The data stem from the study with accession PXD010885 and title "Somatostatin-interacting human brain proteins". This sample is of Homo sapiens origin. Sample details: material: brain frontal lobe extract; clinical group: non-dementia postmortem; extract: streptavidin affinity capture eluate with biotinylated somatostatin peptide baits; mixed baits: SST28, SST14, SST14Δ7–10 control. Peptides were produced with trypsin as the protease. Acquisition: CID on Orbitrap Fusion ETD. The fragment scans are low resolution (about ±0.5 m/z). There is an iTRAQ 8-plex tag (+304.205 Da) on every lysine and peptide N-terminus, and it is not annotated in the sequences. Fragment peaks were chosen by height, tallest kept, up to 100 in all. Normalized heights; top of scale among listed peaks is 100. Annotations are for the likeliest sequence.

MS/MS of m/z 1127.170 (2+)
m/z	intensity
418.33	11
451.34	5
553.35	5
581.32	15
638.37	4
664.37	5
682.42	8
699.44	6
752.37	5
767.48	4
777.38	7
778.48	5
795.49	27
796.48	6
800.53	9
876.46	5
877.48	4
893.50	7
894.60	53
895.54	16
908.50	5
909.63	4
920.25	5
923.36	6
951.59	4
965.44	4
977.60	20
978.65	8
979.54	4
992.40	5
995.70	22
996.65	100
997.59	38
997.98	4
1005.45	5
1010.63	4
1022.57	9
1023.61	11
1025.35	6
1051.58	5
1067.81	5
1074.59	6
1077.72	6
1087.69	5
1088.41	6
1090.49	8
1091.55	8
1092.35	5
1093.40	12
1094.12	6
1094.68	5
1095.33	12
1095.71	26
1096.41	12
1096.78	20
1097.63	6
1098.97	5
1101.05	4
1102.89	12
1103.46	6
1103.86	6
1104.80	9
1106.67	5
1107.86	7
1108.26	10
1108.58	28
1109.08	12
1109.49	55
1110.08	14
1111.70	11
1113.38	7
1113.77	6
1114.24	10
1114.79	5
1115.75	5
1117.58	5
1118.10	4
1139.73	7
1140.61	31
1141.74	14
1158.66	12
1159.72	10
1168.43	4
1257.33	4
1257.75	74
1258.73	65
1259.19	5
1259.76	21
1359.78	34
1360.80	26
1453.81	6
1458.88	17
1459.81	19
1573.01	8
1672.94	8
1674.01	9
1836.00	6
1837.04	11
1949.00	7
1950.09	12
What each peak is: y1 at 451.34, y3 at 699.44, y4 at 800.53, y6 at 996.65, y7 at 1095.71, y8 at 1258.73, y9 at 1359.78, y10 at 1458.88, y12 at 1672.94, y13 at 1836.00, b1 at 418.33, b2 at 581.32, b3 at 682.42, b4 at 795.49, b5 at 894.60, b6 at 995.70, b7 at 1158.66, b8 at 1257.75, b10 at 1453.81, y7-H2O at 1077.72, b3-H2O at 664.37, b5-H2O at 876.46, b6-H2O at 977.60, b7-H2O at 1140.61, a2 at 553.35, a4 at 767.48, b4 isotope at 796.48, b5 isotope at 895.54, y6 isotope at 997.59, b7-H2O isotope at 1141.74, b7 isotope at 1159.72, y9 isotope at 1360.80, y12 isotope at 1674.01
Best match: LYTLVTYVPVTTFK
Probability correct: 0.99
Cleavages seen: 11 of 13 | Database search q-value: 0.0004 | Measured neutral mass: 2252.325 Da | Order not shown by the fragments: P9-V10, T12-F13